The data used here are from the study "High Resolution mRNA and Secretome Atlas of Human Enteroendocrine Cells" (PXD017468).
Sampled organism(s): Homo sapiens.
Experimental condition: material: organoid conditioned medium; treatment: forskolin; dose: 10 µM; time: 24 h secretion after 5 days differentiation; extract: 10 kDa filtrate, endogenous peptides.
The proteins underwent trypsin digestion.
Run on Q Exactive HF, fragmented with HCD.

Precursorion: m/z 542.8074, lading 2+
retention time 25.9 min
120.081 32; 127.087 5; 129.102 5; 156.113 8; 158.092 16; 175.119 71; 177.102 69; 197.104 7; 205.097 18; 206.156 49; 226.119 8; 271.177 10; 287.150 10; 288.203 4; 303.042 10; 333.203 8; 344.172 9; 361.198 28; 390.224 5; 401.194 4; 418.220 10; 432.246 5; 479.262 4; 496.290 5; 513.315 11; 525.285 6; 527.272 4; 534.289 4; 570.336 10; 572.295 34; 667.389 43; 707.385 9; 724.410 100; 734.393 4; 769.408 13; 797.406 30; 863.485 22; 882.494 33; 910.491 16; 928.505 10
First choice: GFRGPGPQLR (near certain)
Mods: none; Elemental formula: C48H77N17O12; Monoisotopic mass: 1083.5938 Da; Precursor error: +6.0 ppm; Matched intensity: 84%; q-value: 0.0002; Protein: Chromogranin-A (CHGA, P10645); Location: 382-391; Observed mass: 1083.600 Da; Termini: one end was not made by the enzyme
Fragment annotation: 120.081 -> F immonium; 158.092 -> y1-17; 175.119 -> y1; 177.102 -> a2; 205.097 -> b2; 226.119 -> internal PQ; 271.177 -> y2-17; 288.203 -> y2; 333.203 -> a3; 344.172 -> b3-17; 361.198 -> b3; 390.224 -> a4; 401.194 -> b4-17; 418.220 -> b4; 432.246 -> y8-17^2+; 496.290 -> y4-17; 513.315 -> y4; 534.289 -> parent-17^2+; 570.336 -> y5; 572.295 -> b6; 667.389 -> y6; 707.385 -> y7-17; 724.410 -> y7; 769.408 -> a8; 797.406 -> b8; 863.485 -> y8-17; 882.494 -> a9; 910.491 -> b9